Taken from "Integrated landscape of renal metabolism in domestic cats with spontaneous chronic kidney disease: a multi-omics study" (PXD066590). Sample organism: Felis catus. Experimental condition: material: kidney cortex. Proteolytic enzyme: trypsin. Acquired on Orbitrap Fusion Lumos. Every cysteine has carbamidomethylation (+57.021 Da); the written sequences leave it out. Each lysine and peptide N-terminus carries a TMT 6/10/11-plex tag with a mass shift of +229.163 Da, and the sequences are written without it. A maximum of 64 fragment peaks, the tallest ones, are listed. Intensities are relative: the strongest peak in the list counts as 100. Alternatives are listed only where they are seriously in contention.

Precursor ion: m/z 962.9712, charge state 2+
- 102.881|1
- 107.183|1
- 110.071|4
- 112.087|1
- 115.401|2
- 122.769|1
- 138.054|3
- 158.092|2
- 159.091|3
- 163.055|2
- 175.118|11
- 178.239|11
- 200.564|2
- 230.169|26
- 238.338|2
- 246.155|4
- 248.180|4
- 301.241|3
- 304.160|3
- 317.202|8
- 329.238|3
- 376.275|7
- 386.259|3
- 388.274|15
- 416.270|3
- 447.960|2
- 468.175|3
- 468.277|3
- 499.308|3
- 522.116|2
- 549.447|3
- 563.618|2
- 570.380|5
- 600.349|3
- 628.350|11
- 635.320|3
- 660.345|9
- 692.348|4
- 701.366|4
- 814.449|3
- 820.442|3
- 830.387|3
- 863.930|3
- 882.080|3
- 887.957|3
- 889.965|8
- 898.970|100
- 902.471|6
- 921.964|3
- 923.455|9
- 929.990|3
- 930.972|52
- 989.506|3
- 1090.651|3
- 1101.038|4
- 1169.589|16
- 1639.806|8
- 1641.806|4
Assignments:
- imm(R-NH3), 112.09
- y1-NH3, 158.09
- imm(W), 159.09
- y1, 175.12
- cleaved tag, 230.17
- b1, 317.20
- a2, 388.27
- b2, 416.27
- b3-CH4SO, 499.31
- b4-CH4SO, 628.35
- y5, 660.35
- b4, 692.35
- y7, 902.47
- parent-CH4SO++, 930.97
- y8, 989.51
- y10-CH4SO, 1169.59
Putative peptide: SVM(+15.99)EPM(+15.99)SLEAWLDR
Match probability: 0.99
Modified residues: oxidation on M3 and oxidation on M6
Calculated mass: 1923.9273 Da
Matched intensity: 41%
Backbone bonds with an ion: 7 of 13
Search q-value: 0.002
Protein match: 3-hydroxyanthranilate 3,4-dioxygenase (HAAO, A0ABI7XLV2)
Position in protein: 176-189
Species: Felis catus
Neutral mass: 1923.928 Da
Order taken from the database: M3-E4, P5-M6, L8-E9, A10-D13